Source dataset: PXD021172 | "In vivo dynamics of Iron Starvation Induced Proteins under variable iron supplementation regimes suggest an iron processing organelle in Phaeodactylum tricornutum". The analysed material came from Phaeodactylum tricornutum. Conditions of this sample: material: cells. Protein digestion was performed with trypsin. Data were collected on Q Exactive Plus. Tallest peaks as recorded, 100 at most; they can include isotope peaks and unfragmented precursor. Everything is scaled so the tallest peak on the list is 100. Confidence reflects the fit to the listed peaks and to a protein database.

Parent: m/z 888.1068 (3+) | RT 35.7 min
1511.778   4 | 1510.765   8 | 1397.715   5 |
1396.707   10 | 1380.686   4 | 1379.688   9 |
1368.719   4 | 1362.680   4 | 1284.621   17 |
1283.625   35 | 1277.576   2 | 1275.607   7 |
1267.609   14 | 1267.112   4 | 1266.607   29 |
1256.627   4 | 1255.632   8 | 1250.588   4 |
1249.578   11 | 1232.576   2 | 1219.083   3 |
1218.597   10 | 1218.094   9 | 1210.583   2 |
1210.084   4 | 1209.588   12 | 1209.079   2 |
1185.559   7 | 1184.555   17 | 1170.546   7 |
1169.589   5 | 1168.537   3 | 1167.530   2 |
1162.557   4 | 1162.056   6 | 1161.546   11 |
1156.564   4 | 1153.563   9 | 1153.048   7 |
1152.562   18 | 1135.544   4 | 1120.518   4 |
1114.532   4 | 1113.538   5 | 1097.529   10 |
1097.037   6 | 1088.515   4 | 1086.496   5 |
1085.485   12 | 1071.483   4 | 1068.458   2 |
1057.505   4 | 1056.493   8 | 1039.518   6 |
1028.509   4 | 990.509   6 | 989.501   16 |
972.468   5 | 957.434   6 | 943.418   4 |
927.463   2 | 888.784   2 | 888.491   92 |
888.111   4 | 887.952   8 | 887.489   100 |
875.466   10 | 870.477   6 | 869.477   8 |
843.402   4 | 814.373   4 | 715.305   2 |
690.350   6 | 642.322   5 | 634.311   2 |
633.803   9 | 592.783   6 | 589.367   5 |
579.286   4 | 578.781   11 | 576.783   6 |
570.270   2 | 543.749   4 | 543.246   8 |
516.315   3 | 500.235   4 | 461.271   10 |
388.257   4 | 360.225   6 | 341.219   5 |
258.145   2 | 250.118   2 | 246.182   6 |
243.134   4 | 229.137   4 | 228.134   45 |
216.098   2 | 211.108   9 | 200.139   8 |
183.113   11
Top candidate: LNLEDNDRDVVINYNND(+57.02)KTNVK 0.90
PTMs: carbamidomethylation on D17
Molecular formula: C111H180N34O42
Calculated mass: 2661.2994 Da
Precursor mass error: -0.3 ppm
Bonds covered: 15 of 21
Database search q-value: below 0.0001
Protein's organism: Phaeodactylum tricornutum
Neutral mass: 2661.299 Da
Stretches of unproven order: L1-N2, N6-D9, N16-D17, V21-K22
Explained peaks:
* 200.139 = a2
* 211.108 = b2-17
* 216.098 = internal-TN
* 228.134 = b2
* 229.137 = b2+i
* 243.134 = internal-LE
* 246.182 = y2
* 341.219 = b3
* 360.225 = y3
* 461.271 = y4
* 543.246 = b9^2
* 543.749 = b9^2+i
* 576.783 = y9^2
* 589.367 = y5
* 592.783 = b10^2
* 633.803 = y10^2
* 634.311 = y10^2+i
* 642.322 = b11^2
* 690.350 = y11^2
* 875.466 = y7
* 888.111 = prec^3
* 972.468 = y8-17
* 989.501 = y8
* 990.509 = y8+i
* 1039.518 = y17^2
* 1068.458 = b9-17
* 1085.485 = b9
* 1086.496 = b9+i
* 1088.515 = y18-17^2
* 1097.037 = y18^2
* 1135.544 = y9-17
* 1152.562 = y9
* 1153.048 = y19-17^2
* 1153.563 = y9+i
* 1156.564 = a10
* 1161.546 = y19^2
* 1162.056 = y19^2+i
* 1162.557 = y19^2+2i
* 1167.530 = b10-17
* 1184.555 = b10
* 1185.559 = b10+i
* 1209.079 = b20^2
* 1209.588 = y20-17^2
* 1210.084 = y20-17^2+i
* 1210.583 = y20-17^2+2i
* 1218.094 = y20^2
* 1218.597 = y20^2+i
* 1249.578 = y10-17
* 1250.588 = y10-17+i
* 1255.632 = a11
* 1256.627 = a11+i
* 1266.607 = y10
* 1267.609 = y10+i
* 1283.625 = b11
* 1284.621 = b11+i
* 1362.680 = y11-17
* 1368.719 = a12
* 1379.688 = y11
* 1380.686 = y11+i
* 1396.707 = b12
* 1397.715 = b12+i
* 1510.765 = b13
* 1511.778 = b13+i